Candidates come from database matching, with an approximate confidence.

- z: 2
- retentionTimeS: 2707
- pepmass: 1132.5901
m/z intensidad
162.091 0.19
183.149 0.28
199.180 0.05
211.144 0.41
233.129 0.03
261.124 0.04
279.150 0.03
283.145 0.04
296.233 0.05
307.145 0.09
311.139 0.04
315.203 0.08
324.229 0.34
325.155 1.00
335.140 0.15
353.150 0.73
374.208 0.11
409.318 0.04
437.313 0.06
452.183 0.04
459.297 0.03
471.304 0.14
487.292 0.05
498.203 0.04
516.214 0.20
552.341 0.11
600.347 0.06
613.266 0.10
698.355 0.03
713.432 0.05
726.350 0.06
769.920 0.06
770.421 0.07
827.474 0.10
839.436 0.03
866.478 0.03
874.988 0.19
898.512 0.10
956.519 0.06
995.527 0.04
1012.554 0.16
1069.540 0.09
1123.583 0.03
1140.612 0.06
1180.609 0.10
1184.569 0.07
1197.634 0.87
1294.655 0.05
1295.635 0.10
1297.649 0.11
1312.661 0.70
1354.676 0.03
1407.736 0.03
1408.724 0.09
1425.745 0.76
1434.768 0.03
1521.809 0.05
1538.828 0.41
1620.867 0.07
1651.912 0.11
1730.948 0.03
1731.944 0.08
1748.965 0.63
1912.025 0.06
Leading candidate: (ac)-FYYPIIIDGQNANIERPAK - 0.80
Peak assignments:
315.20  y3
471.30  y4
600.35  y5
713.43  y6
827.47  y7
898.51  y8
1012.55  y9
1140.61  y10
1197.63  y11
1312.66  y12
1425.75  y13
1538.83  y14
769.92  y14 2+
1651.91  y15
1748.97  y16
874.99  y16 2+
1912.03  y17
956.52  y17 2+
353.15  b2
516.21  b3
613.27  b4
726.35  b5
839.44  b6
995.53  y9-NH3
1180.61  y11-NH3
1294.66  y12-H2O
1295.64  y12-NH3
1407.74  y13-H2O
1408.72  y13-NH3
1521.81  y14-NH3
1730.95  y16-H2O
1731.94  y16-NH3
866.48  y16-NH3 2+
335.14  b2-H2O
498.20  b3-H2O
162.09  a1
325.16  a2
698.36  a5
1123.58  parent-H2O 2+
183.15  int(PI-CO)
211.14  int(PI)
233.13  int(YP-CO)
261.12  int(YP)
324.23  int(PII)
374.21  int(YPI)
437.31  int(PIII)
487.29  int(YPII)
552.34  int(PIIID)
770.42  y14 2+ isotope

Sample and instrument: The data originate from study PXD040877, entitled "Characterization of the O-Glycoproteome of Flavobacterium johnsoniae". Sample origin: Flavobacterium johnsoniae UW101. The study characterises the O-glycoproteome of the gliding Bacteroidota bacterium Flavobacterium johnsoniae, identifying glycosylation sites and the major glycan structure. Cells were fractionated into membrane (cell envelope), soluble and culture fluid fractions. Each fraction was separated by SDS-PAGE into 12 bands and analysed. The protease used was trypsin. The instrument used was Orbitrap Fusion Lumos.